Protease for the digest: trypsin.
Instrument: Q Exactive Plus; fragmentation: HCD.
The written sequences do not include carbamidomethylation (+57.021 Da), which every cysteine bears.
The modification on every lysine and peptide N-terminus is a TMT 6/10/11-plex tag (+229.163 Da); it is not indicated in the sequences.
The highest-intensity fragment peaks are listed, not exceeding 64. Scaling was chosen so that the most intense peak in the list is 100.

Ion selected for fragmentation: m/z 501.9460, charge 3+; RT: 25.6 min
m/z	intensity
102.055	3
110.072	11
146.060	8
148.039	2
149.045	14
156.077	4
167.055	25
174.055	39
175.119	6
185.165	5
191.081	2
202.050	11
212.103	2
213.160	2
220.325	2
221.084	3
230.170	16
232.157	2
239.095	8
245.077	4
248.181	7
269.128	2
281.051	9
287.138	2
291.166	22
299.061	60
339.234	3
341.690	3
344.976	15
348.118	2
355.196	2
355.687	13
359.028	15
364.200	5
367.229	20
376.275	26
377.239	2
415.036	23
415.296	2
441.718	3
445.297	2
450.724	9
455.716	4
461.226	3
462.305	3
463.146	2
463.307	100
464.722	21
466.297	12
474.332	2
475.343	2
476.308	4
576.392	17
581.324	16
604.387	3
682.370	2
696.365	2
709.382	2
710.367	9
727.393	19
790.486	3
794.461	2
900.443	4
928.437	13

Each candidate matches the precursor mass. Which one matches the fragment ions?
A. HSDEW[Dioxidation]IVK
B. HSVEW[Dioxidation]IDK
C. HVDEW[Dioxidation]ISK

It is C, HVDEW[Dioxidation]ISK. Per candidate, the matched b and y ions number 3 for A, 7 for B and 13 for C.

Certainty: 0.90
Ions assigned: 102.055 = immonium E, 110.072 = immonium H, 230.170 = tag ion, 232.157 = y2 2+, 245.077 = int. DE, 291.166 = b3 2+, 339.234 = a1, 348.118 = int. EW[Dioxidation], 355.687 = b4 2+, 367.229 = b1, 376.275 = y1, 445.297 = y2-H2O, 455.716 = b5-H2O 2+, 463.146 = int. DEW[Dioxidation], 463.307 = y2, 464.722 = b5 2+, 466.297 = b2, 576.392 = y3, 581.324 = b3, 682.370 = a4, 710.367 = b4, 794.461 = y4, 900.443 = a5, 928.437 = b5